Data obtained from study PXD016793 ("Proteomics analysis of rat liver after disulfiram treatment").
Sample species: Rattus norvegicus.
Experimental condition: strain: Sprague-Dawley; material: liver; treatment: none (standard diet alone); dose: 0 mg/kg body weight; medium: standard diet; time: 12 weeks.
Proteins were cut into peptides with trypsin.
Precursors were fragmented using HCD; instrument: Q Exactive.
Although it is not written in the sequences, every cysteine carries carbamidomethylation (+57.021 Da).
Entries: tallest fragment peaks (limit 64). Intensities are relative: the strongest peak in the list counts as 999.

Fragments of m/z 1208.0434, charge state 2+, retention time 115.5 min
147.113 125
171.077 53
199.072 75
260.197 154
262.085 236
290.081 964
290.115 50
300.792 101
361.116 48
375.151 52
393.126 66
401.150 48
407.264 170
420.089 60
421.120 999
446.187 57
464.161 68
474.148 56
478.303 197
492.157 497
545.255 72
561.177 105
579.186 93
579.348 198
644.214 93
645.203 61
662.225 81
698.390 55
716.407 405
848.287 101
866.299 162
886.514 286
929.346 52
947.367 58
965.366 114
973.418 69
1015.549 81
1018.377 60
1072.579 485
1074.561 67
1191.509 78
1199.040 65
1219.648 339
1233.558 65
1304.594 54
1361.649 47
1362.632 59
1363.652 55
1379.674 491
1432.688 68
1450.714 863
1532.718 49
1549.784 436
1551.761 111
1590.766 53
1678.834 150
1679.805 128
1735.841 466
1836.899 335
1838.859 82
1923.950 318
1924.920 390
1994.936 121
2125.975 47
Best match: CEMASTGEVACFGEGIHTAFLK (99%)
Modifications: only the fixed ones
Chemical formula: C103H159N27O34S3
Theoretical neutral mass: 2414.0705 Da
Precursor error: +0.7 ppm
Cleavages seen: 19 of 21
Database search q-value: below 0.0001
From protein: Carbamoyl-phosphate synthase [ammonia], mitochondrial (Cps1, P07756)
Species: Rattus norvegicus
Residues whose order the peaks leave open: C1-E2, G15-I16
Fragment assignments:
147.113,y1
260.197,y2
262.085,a2
290.081,b2
290.115,internal MAS
375.151,internal STGE
393.126,a3
407.264,y3
421.120,b3
464.161,a4
474.148,b4-H2O
478.303,y4
492.157,b4
561.177,b5-H2O
579.186,b5
579.348,y5
662.225,b6-H2O
698.390,y6-H2O
716.407,y6
848.287,b8-H2O
866.299,b8
886.514,y8
947.367,b9-H2O
965.366,b9
1015.549,y9
1072.579,y10
1199.040,p-H2O^2
1219.648,y11
1361.649,y12-H2O
1362.632,y12-NH3
1379.674,y12
1432.688,y13-H2O
1450.714,y13
1549.784,y14
1678.834,y15
1735.841,y16
1836.899,y17
1923.950,y18
1994.936,y19
2125.975,y20